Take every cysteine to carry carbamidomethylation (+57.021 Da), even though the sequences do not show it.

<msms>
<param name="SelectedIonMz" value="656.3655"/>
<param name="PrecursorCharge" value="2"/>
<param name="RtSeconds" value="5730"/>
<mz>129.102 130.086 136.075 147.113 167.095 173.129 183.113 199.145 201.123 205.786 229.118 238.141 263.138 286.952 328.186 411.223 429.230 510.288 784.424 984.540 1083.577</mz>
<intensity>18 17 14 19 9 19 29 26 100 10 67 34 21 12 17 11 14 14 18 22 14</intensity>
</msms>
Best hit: [Acetyl]-SVVTVIDVFYK (90%)
Mods: acetylation on the N-terminus
Theoretical neutral mass: 1310.7122 Da
Matched intensity: 71%
Bond coverage: 5 of 10
Taxon: Homo sapiens
Neutral mass: 1310.716 Da
Order taken from the database: S1-V2, I6-Y10
What each peak is:
147.113 y1+
784.424 y6+
984.540 y8+
229.118 b2+
328.186 b3+
429.230 b4+
129.102 y1-H2O+
130.086 y1-NH3+
411.223 b4-H2O+
510.288 b5-H2O+
201.123 a2+
199.145 VV internal
136.075 immonium Y

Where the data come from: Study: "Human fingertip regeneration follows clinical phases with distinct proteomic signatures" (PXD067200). The sample was sourced from Homo sapiens. Conditions of this sample: material: wound fluid; clinical group: fingertip amputation wound; treatment: silicone finger cap. Proteolysis: trypsin. The spectra were recorded on Q Exactive HF.